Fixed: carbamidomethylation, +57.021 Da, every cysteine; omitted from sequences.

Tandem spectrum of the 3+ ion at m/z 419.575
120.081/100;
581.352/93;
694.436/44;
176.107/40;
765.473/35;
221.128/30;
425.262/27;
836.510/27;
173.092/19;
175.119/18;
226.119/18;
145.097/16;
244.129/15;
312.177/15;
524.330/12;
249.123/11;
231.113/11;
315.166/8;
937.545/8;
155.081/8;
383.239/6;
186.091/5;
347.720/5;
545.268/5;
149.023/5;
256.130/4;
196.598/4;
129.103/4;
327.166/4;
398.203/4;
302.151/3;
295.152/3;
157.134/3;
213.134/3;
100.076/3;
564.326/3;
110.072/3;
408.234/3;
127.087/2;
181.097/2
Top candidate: FTATAALGVLHR (0.99)
PTMs: none
Calculated monoisotopic mass: 1255.7037 Da
Cleavages seen: 9 of 11
Protein: 26S proteasome regulatory subunit RPN2 (SMACR_08623, A0A8S8ZDR2)
Position in protein: 478-489
Precursor neutral mass: 1255.703 Da
Fragment annotation: 175.119 is y1 | 312.177 is y2 | 425.262 is y3 | 213.134 is y3^2 | 524.330 is y4 | 581.352 is y5 | 694.436 is y6 | 347.720 is y6^2 | 765.473 is y7 | 383.239 is y7^2 | 836.510 is y8 | 249.123 is b2 | 295.152 is y2-NH3 | 408.234 is y3-NH3 | 564.326 is y5-NH3 | 231.113 is b2-H2O | 302.151 is b3-H2O | 545.268 is b6-H2O | 221.128 is a2 | 145.097 is TA-CO internal | 155.081 is TA-H2O internal | 173.092 is TA internal | 226.119 is ATA-H2O internal | 244.129 is ATA internal | 315.166 is ATAA internal | 110.072 is imm(H) | 120.081 is imm(F)

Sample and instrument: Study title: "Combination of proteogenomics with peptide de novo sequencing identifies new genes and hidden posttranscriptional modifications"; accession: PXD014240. Organism(s): Sordaria macrospora. Proteins were cut into peptides with trypsin.